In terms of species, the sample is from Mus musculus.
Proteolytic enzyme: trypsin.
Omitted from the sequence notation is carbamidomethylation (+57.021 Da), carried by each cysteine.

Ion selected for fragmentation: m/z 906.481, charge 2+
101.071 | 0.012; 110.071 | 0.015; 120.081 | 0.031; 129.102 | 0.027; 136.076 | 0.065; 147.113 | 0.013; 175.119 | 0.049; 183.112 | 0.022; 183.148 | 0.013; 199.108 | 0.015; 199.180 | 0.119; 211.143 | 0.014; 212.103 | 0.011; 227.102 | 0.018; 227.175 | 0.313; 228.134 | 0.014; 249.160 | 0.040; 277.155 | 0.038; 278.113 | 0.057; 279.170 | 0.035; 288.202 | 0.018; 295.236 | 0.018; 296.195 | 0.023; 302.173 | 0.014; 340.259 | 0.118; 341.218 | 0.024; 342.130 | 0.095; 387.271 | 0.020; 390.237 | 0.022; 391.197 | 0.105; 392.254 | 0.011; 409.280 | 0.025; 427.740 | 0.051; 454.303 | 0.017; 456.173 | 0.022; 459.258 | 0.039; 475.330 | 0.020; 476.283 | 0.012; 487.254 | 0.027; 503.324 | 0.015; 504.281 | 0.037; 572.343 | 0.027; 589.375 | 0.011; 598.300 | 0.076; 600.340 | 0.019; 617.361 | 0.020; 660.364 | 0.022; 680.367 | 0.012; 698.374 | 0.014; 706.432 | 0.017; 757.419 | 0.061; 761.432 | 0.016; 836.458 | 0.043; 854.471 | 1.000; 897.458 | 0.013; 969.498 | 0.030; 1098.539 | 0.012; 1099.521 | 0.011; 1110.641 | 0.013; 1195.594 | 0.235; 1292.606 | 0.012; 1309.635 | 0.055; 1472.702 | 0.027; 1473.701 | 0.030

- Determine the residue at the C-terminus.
  R (arginine).

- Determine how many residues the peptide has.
  Residue count: 16.

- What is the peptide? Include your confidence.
  - LLIYNPEDPPGSEVLR (prob. 99%)

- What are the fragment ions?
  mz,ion
175.119,y1 +R
288.202,y2 +L
387.271,y3 +V
660.364,y6 +GSE
757.419,y7 +P
854.471,y8 +P
427.740,y8++
969.498,y9 +D
1098.539,y10 +E
1195.594,y11 +P
598.300,y11++
1309.635,y12 +N
1472.702,y13 +Y
227.175,b2 +LL
340.259,b3 +I
503.324,b4 +Y
617.361,b5 +N
836.458,y8-H2O
1292.606,y12-NH3
600.340,b5-NH3
199.180,a2
475.330,a4
199.108,PE-CO internal
212.103,NP internal
227.102,PE internal
249.160,IY-CO internal
277.155,IY internal
278.113,YN internal
342.130,PED internal
390.237,LIY internal
391.197,IYN internal
456.173,NPED internal
504.281,LIYN internal
136.076,imm. Y
1473.701,y13 iso1

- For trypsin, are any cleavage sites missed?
  No, none.

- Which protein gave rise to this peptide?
  Serum paraoxonase/lactonase 3 (Pon3, Q62087), residues 290 to 305.